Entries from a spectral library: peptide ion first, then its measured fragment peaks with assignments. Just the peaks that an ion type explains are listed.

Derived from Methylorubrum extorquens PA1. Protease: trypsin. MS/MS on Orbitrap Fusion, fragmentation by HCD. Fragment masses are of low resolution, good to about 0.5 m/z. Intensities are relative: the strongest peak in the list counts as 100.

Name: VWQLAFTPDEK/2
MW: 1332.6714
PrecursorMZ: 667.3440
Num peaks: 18
119.98 13 immonium F
159.08 21 immonium W
258.23 61 a2+
276.17 43 y2+
286.20 100 b2+
414.35 54 b3+
488.26 67 y4+
489.18 23 y4+ isotope
499.51 10 a4+
589.39 51 y5+
736.52 49 y6+
737.49 16 y6+ isotope
807.57 69 y7+
808.55 12 y7+ isotope
920.58 57 y8+
1031.64 29 y9-NH3+
1048.69 25 y9+
1049.81 10 y9+ isotope
Estimated confidence: high, 99%

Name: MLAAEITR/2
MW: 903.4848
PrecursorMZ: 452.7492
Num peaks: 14
157.06 5 y1-H2O+
175.09 9 y1+
217.13 98 a2+
245.09 20 b2+
316.18 5 b3+
372.38 4 y3-NH3+
389.23 12 y3+
518.46 11 y4+
589.48 25 y5+
590.41 8 y5+ isotope
660.50 100 y6+
661.45 18 y6+ isotope
773.51 16 y7+
774.53 7 y7+ isotope
Estimated confidence: high, 99%

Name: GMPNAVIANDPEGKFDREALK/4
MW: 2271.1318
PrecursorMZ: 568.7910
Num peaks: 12
160.98 23 a2+
382.30 26 b4-H2O+
430.84 45 y11+++
616.57 8 y5+
645.64 100 y11++
695.79 38 y19+++
760.15 19 y13++
795.83 31 y14++
852.15 49 y15++
901.91 15 y16++
937.30 18 y17++
994.24 7 y18++
Estimated confidence: high, 99%

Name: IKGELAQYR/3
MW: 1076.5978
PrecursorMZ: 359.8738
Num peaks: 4
175.10 100 y1+
242.30 23 b2+
338.18 77 y2+
466.24 95 y3+
Estimated confidence: high, 99%